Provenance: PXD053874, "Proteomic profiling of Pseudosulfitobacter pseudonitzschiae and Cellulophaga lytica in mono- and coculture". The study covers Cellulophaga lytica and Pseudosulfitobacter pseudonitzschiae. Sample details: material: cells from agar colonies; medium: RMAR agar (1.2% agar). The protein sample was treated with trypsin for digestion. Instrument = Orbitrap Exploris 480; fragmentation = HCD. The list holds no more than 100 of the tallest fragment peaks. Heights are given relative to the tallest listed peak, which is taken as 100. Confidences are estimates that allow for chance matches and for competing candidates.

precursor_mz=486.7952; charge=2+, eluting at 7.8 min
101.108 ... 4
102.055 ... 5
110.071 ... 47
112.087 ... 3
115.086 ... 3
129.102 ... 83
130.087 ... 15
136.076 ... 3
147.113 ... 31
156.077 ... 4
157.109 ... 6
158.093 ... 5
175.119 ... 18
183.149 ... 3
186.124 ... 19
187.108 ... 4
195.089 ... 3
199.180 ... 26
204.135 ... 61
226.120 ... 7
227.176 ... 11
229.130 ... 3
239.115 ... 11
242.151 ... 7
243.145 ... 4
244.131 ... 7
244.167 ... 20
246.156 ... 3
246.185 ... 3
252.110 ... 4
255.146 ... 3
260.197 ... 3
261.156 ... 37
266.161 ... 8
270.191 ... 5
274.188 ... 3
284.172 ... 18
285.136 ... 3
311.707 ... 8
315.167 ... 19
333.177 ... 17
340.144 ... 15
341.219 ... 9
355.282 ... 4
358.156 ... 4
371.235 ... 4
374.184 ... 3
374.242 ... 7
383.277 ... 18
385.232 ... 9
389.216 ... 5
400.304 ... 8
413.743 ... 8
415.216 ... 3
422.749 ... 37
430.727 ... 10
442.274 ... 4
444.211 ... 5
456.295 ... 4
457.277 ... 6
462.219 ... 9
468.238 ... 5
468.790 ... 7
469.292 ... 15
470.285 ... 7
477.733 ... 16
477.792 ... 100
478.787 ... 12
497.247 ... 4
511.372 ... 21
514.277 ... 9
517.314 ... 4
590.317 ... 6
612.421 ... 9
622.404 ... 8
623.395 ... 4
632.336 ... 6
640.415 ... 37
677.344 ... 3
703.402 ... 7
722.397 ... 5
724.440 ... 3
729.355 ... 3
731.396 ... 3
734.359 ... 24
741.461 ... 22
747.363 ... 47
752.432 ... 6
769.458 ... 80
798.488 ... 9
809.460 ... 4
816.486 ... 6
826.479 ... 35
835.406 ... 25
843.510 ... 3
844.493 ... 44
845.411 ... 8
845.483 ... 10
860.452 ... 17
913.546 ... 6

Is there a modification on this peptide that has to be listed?
None.

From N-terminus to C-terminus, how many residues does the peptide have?
Residue count: 8.

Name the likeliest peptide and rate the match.
RILKEEGK
Estimated probability: 99%

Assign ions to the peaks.
  101.108 imm K
  102.055 imm E
  112.087 imm R-NH3
  129.102 y1-H2O
  130.087 y1-NH3
  147.113 y1
  186.124 y2-H2O
  187.108 y2-NH3
  204.135 y2
  270.191 b2
  311.707 b5-H2O^2
  315.167 y3-H2O
  333.177 y3
  355.282 a3
  383.277 b3
  385.232 b6^2
  413.743 b7^2
  444.211 y4-H2O
  462.219 y4
  477.792 prec-H2O^2
  511.372 b4
  590.317 y5
  612.421 a5
  622.404 b5-H2O
  640.415 b5
  703.402 y6
  741.461 a6
  752.432 b6-NH3
  769.458 b6
  798.488 a7
  809.460 b7-NH3
  816.486 y7
  826.479 b7

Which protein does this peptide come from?
Beta-ketoacyl-[acyl-carrier-protein] synthase III (fabH, F0RGR7, Cellulophaga lytica), residues 46 to 53.

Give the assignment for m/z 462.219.
mz=462.219; ion=y4; description=the last 4 residues (EEGK), charge 1+

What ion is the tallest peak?
The peak at m/z 477.792 is assigned to prec-H2O^2, which represents the whole peptide after loss of water.

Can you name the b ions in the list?
b2, b3, b4, b5, b6 and b7.